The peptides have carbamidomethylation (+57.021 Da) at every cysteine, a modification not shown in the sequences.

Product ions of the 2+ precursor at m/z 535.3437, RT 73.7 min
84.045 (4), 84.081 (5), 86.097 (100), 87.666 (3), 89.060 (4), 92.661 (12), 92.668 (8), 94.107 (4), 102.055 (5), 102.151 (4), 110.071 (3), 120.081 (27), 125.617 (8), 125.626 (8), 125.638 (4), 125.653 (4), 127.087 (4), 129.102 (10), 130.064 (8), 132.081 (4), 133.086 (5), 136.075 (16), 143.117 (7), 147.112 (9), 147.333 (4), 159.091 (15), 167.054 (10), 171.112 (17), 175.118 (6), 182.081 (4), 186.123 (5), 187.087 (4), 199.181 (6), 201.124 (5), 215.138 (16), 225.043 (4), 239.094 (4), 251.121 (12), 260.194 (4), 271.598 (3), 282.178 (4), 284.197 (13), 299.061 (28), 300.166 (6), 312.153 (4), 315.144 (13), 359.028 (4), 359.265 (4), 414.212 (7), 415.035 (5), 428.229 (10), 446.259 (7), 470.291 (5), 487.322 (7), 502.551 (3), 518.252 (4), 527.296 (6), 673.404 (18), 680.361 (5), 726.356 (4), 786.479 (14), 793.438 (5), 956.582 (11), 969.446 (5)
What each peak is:
84.045 imm(Q-NH3)
84.081 imm(K-NH3)
86.097 imm(L/I)
129.102 y1-H2O
143.117 a2
147.112 y1
159.091 imm(W)
171.112 b2
260.194 y2
284.197 b3
359.265 y3
414.212 int. WQV
428.229 int. LWQ
470.291 y4-NH3
487.322 y4
527.296 int. LWQV
673.404 y5
786.479 y6
956.582 y8
Proposed peptides:
1. LGLLWQVIK [99%]
Elemental formula: C53H88N12O11; Theoretical neutral mass: 1068.6696 Da; Backbone bonds with an ion: 8 of 8; Taxon: Homo sapiens; Residues the ladder does not order: none

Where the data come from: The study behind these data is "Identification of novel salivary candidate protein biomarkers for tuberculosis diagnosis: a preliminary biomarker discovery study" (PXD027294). The specimen is from Homo sapiens. Recorded for this sample: material: saliva. Proteins were subjected to digestion with trypsin. Instrument: Q Exactive; fragmentation: HCD.